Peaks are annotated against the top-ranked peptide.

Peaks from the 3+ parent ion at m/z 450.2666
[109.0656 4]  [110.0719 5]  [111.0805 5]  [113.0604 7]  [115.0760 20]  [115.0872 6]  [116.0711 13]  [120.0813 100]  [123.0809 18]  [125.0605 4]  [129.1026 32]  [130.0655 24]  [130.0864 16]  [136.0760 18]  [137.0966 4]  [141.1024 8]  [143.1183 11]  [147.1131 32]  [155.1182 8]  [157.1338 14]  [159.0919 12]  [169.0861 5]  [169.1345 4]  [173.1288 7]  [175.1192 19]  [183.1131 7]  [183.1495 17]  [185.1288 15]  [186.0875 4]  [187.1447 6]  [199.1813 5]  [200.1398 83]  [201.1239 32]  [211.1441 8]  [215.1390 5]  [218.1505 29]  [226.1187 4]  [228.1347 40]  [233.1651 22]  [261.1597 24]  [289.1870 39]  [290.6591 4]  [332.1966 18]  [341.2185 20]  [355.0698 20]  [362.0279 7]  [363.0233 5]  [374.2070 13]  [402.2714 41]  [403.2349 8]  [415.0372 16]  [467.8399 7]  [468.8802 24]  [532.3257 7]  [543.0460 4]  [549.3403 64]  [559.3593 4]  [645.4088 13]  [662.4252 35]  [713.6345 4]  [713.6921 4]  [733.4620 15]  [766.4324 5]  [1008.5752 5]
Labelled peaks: y1 +K (147.1131) | y2 +A (218.1505) | y3 +A (289.1870) | y4 +L (402.2714) | y5 +F (549.3403) | y6 +L (662.4252) | y7 +A (733.4620) | y10 +SST (1008.5752) | b2 +NI (228.1347) | b3 +I (341.2185) | y1-18 (129.1026) | y1-17 (130.0864) | y2-17 (201.1239) | a2 (200.1398) | internal-AL-28 (157.1338) | internal-AL (185.1288) | internal-LF-28 (233.1651) | internal-LF (261.1597) | internal-ALF (332.1966) | internal-FLAA (403.2349) | imm. F (120.0813)
Proposed peptide: NIISSTALFLAAK (prob. 0.99)
Formula: C62H105N15O18; Monoisotopic mass: 1347.7762 Da; Error: +1.3 ppm; Share of listed intensity explained: 63%; Cleavages seen: 9 of 12; Protein match: Cyclin-T2 (CCNT2, O60583); Organism: Homo sapiens; Order not fixed by the main ion series: N1-I2, S4-T6

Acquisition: Sample from Homo sapiens. Recorded for this sample: material: bladder tissue; method: LC-MS/MS, Q Exactive HF. Digestion of the proteins employed trypsin. Fragmentation: HCD.